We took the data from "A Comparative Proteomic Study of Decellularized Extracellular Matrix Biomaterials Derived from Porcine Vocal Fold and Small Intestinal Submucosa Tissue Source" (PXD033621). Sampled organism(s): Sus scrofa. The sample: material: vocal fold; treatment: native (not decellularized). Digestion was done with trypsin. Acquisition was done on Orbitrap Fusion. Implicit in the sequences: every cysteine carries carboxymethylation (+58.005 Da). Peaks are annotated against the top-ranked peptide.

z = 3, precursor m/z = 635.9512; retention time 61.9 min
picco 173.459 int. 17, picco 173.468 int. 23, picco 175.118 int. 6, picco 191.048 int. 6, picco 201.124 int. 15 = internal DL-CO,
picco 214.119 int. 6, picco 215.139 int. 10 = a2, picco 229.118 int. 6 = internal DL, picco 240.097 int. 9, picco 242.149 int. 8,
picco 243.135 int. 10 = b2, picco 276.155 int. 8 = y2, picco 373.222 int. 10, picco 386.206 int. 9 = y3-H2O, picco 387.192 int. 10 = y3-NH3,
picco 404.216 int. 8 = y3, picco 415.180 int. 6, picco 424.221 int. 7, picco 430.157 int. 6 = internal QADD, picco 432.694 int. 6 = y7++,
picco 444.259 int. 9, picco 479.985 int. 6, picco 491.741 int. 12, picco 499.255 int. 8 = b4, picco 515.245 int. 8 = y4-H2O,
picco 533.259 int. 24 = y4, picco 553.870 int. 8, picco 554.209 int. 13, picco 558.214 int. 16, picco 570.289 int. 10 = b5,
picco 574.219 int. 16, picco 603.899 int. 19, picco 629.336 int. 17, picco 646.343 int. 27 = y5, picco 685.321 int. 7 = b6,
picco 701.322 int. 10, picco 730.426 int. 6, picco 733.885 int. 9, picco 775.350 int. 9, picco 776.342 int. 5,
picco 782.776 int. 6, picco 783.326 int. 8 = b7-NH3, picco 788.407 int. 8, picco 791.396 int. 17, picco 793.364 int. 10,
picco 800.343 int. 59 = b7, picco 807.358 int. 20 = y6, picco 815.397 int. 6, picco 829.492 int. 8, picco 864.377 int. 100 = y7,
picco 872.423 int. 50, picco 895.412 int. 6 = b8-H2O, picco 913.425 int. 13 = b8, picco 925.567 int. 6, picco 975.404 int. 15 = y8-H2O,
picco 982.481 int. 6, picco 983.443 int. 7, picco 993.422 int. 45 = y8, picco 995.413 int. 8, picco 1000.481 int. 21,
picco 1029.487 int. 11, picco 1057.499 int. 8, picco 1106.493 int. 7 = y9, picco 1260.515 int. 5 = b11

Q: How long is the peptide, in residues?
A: The peptide has 16 residues.

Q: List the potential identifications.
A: LEQQADDLEGCLEQEK [very strong, 99%]

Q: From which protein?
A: Myosin-13 (MYH13, A0A4X1SGN4), residues 1032 to 1047; it is shared, with other genes numbering 4.

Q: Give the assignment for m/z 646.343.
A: Peak m/z 646.343 -> y5: the last 5 residues (LEQEK), charge 1+.